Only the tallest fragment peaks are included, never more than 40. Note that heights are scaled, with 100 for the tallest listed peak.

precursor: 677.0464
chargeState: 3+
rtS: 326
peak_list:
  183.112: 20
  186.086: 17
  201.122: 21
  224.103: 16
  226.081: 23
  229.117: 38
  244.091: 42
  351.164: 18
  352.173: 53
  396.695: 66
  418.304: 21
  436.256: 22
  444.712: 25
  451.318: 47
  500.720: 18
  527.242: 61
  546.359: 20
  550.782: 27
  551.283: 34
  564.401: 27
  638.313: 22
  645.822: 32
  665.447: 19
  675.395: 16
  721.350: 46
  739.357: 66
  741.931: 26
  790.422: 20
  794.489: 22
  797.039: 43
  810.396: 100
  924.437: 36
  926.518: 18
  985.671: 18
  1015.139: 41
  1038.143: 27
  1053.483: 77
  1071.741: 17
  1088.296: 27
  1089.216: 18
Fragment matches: 451.318 (y1); 546.359 (b3); 564.401 (y2); 665.447 (y3); 675.395 (b4); 790.422 (b5); 794.489 (y4)
Best candidate: [+304.2071]-AAVEDSGTTVETIK[+304.2071]
How sure: probable
Explained intensity: 13%
Protein's organism: Homo sapiens
Precursor neutral mass: 2028.117 Da
Residues whose order the peaks leave open: A1-V3, S6-V10

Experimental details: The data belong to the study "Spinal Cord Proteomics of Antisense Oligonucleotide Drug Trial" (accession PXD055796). This one is from Homo sapiens. Peptides were produced with trypsin as the protease. Instrument: Orbitrap Astral; fragmentation: HCD.